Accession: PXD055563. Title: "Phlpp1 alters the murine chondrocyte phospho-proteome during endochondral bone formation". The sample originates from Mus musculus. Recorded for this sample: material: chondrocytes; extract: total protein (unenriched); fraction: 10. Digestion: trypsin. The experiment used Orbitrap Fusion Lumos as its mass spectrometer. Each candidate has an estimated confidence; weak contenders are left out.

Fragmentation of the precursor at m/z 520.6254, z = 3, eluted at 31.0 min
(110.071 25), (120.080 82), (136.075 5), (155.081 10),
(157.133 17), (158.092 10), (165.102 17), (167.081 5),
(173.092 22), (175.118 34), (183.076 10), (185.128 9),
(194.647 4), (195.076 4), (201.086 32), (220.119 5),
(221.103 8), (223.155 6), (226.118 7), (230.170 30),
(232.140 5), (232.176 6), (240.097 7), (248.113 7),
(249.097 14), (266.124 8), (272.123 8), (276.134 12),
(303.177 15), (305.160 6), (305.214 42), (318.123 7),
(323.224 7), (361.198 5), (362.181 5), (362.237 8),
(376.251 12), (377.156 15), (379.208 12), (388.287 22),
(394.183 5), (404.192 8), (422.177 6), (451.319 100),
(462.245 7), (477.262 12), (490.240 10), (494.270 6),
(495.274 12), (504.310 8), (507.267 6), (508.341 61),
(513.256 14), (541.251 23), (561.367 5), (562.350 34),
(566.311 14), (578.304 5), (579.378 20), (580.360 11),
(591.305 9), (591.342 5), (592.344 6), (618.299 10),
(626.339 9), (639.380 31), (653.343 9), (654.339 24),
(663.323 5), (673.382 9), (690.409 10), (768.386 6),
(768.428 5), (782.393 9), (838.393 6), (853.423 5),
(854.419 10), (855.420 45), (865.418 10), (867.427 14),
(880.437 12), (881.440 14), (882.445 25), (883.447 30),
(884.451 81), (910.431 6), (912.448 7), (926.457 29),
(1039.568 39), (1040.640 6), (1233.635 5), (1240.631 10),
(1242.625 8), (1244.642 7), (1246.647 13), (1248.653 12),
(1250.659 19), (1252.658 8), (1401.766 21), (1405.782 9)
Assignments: 451.32 y1, 579.38 y2, 276.13 b2, 404.19 b3, 541.25 b4, 654.34 b5, 782.39 b6, 853.42 b7, 561.37 y2-H2O, 562.35 y2-NH3, 690.41 y3-NH3, 513.26 a4, 626.34 a5, 379.21 int QHI, 394.18 int QQH, 507.27 int QQHI, 110.07 immonium H, 120.08 immonium F, 305.21 whole tag
Match: FQQHIQAQQK[TMTpro] - near certain, 99%
PTMs: a TMTpro tag on K10
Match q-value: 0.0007
Source protein: Serine/threonine-protein kinase TAO1 (Taok1, Q5F2E8)
Protein positions: 536-545
Precursor neutral mass: 1558.854 Da